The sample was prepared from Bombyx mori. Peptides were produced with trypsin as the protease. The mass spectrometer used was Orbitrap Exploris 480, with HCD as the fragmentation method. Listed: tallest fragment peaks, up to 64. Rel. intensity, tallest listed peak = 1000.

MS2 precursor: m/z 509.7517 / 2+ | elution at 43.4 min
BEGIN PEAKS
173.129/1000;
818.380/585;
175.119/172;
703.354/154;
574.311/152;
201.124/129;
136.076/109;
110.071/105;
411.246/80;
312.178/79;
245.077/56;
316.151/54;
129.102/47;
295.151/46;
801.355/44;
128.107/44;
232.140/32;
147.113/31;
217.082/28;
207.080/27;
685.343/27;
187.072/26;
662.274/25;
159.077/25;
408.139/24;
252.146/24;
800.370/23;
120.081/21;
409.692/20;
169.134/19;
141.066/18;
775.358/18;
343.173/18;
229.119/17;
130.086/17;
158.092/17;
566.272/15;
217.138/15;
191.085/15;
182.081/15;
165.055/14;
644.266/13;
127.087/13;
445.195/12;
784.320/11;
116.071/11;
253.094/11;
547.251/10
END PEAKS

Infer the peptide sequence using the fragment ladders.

Converting the precursor at m/z 509.7517 (2+) to neutral mass gives 1017.489 Da.

Reading from the C-terminal end, the y series starts at water plus a proton (19.018):
y1 175.119: +156.101 = R
y2 312.178: +137.059 = H
y3 411.246: +99.068 = V
y4 574.311: +163.065 = Y
y5 703.354: +129.043 = E
y6 818.380: +115.026 = D
From the last y ion up to MH+: 200.12 = a gap that fits L/I + S, or T + V (order open)

Beginning at a proton (1.007), read the b ions from the N-terminus:
b2 201.124: +200.117 = a gap that fits L/I + S, or T + V (order open)
b3 316.151: +115.027 = D
b4 445.195: +129.044 = E

These singly charged ions give only part of the sequence: <200.117>DEYVHR.

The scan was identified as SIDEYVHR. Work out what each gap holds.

200.117 = SI (calculated 200.116)
Peptide mass: 1017.488 Da (calculated).

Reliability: confident
Annotated peaks: 173.129 (a2), 818.380 (y6), 175.119 (y1), 703.354 (y5), 574.311 (y4), 201.124 (b2), 136.076 (imm. Y), 110.071 (imm. H), 411.246 (y3), 312.178 (y2), 245.077 (internal DE), 316.151 (b3), 295.151 (y2-NH3), 801.355 (y6-NH3), 217.082 (internal DE-CO), 685.343 (y5-H2O), 408.139 (internal DEY), 800.370 (y6-H2O), 409.692 (y6 2+), 343.173 (y5-H2O 2+), 229.119 (internal ID), 158.092 (y1-NH3), 445.195 (b4)